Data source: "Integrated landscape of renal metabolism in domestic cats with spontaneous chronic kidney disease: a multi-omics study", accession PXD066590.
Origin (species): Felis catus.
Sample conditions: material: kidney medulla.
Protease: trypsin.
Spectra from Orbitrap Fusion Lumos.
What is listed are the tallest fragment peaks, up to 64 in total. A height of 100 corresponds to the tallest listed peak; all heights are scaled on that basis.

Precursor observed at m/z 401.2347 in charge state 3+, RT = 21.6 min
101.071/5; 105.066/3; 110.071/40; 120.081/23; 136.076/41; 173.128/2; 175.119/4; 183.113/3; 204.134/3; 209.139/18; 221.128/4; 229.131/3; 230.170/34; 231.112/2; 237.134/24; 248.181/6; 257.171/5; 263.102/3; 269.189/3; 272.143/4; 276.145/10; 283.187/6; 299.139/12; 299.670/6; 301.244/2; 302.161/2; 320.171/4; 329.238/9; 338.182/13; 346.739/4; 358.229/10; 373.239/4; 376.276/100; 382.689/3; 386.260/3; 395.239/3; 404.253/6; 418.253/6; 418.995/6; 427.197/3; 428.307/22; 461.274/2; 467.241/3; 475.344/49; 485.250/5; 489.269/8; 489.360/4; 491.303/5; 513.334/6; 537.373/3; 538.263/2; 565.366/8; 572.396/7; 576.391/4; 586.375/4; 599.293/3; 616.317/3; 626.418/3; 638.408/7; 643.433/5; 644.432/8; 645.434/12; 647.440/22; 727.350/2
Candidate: HVTFNQVK[TMT6plex]
Est. probability: 0.99
Modified residues: a TMT 6/10/11-plex tag on K8
Elemental formula: C52[13C]4H89N14[15N]O14
Precursor error: +0.4 ppm
Share of listed intensity explained: 51%
Source protein: Tryptophan--tRNA ligase, cytoplasmic (WARS1, A0ABI7XNA1)
Protein's organism: Felis catus
Observed mass: 1200.682 Da
Order not fixed by the main ion series: H1-V2
Peak annotations:
376.276  y1
475.344  y2
237.134  b2
338.182  b3
485.250  b4
599.293  b5
727.350  b6
586.375  y3-17
320.171  b3-18
467.241  b4-18
209.139  a2
101.071  imm. Q
110.071  imm. H
120.081  imm. F
230.170  intact tag